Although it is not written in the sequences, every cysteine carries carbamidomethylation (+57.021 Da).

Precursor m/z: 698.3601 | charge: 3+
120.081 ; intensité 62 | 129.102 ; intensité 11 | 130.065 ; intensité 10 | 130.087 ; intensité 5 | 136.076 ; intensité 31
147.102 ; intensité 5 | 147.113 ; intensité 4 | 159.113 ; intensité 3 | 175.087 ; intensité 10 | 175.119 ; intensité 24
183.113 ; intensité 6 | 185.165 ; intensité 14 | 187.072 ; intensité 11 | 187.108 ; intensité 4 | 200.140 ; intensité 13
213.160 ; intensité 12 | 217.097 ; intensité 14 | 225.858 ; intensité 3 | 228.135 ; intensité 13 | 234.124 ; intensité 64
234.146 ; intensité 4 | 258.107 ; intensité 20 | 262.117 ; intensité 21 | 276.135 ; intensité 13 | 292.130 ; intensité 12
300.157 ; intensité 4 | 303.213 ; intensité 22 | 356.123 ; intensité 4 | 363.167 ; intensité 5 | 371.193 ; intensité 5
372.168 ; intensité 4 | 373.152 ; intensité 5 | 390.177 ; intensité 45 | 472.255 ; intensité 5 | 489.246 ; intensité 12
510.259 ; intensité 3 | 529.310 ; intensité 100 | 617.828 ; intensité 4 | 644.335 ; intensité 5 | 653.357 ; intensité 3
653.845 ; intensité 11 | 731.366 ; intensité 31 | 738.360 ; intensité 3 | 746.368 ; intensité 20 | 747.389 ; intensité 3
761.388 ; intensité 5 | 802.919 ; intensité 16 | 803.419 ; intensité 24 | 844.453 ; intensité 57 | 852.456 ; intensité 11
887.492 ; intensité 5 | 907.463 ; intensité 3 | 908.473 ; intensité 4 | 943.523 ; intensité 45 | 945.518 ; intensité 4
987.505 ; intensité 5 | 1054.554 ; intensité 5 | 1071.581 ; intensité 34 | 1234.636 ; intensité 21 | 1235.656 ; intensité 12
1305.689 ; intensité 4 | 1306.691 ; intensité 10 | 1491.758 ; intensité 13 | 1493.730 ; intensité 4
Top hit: NFQVLGEAYQVLSDPEKR (prob. 99%)
Mods: none; Monoisotopic mass: 2092.0589 Da; Error: -0.2 ppm; Bonds covered: 14 of 17; Protein: J domain-containing protein (LOC101248245, A0A3Q7EUY7); Protein positions: 47-64; Taxon: Solanum lycopersicum; Measured neutral mass: 2092.058 Da
Fragment assignments: 120.081 (imm F), 136.076 (imm Y), 175.119 (y1), 185.165 (VL-CO internal), 187.072 (GE internal), 200.140 (QV-CO internal), 213.160 (VL internal), 228.135 (QV internal), 234.124 (a2), 258.107 (GEA internal), 262.117 (b2), 276.135 (FQ internal), 292.130 (YQ internal), 300.157 (LGE internal), 303.213 (y2), 363.167 (AYQ internal), 371.193 (LGEA internal), 372.168 (b3-H2O), 373.152 (b3-NH3), 390.177 (b3), 489.246 (b4), 529.310 (y4), 617.828 (y10++), 644.335 (y5), 731.366 (y6), 746.368 (y13++), 802.919 (y14++), 803.419 (y14++ isotope), 844.453 (y7), 852.456 (y15++), 907.463 (y16-H2O++), 943.523 (y8), 1054.554 (y9-NH3), 1071.581 (y9), 1234.636 (y10), 1305.689 (y11), 1491.758 (y13)

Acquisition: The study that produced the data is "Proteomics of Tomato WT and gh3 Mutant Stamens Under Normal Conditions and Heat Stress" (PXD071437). Organism: Solanum lycopersicum. Sample details: strain: Micro-Tom; material: stamens from 10 mm floral buds. The protease here was trypsin. Spectrometer: Q Exactive.